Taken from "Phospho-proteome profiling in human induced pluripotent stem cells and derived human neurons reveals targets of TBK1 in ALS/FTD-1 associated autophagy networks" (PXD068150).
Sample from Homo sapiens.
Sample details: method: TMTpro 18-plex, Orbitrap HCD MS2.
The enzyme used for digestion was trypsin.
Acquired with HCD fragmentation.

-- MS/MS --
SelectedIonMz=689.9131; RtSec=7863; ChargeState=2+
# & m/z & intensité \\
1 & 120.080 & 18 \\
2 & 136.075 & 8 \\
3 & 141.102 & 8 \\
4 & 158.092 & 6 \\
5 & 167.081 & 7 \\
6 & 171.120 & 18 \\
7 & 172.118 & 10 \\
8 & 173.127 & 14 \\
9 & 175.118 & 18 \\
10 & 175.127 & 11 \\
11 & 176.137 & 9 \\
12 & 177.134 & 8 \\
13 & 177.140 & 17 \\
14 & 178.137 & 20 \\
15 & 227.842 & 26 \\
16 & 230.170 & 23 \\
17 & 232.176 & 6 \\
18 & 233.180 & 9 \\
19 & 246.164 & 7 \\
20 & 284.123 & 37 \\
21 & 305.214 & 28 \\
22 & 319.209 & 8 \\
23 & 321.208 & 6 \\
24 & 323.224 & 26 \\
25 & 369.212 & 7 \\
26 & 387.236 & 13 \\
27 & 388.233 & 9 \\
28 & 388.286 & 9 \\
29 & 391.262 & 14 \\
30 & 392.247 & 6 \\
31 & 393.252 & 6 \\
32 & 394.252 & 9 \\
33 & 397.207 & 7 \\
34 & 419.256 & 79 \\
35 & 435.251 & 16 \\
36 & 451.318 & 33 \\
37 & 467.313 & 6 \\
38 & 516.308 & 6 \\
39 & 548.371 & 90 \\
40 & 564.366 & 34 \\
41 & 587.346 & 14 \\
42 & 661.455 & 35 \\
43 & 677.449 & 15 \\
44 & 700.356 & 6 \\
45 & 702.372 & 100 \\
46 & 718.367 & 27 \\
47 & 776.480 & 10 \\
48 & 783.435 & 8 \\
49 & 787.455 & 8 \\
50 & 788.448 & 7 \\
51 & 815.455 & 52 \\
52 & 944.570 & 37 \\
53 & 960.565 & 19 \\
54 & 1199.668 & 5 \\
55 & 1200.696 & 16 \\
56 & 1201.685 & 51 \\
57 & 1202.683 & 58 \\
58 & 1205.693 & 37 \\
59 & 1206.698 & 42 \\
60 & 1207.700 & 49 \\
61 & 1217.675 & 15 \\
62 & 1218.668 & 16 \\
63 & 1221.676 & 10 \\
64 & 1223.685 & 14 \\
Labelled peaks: 702.372 -> b4, 419.256 -> b1, 815.455 -> b5, 284.123 -> internal PAD, 564.366 -> y2, 451.318 -> y1, 305.214 -> tag ion, 960.565 -> y6, 677.449 -> y3, 587.346 -> b3, 391.262 -> a1, 388.233 -> y4-NH3(2+), 787.455 -> a5, 397.207 -> internal PADL, 516.308 -> b2
Possible peptides:
1. [TMTpro]-NPADLP[Oxidation]K[TMTpro] (prob. 90%)
PTMs: a TMTpro tag on the N-terminus, oxidation on P6 and a TMTpro tag on K7
Molecular formula: C49[13C]14H105N11[15N]4O18
Precursor mass error: +0.2 ppm
Explained intensity: 34%
Cleavages seen: 6 of 6
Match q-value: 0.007
Precursor neutral mass: 1377.812 Da
Order not fixed by the main ion series: none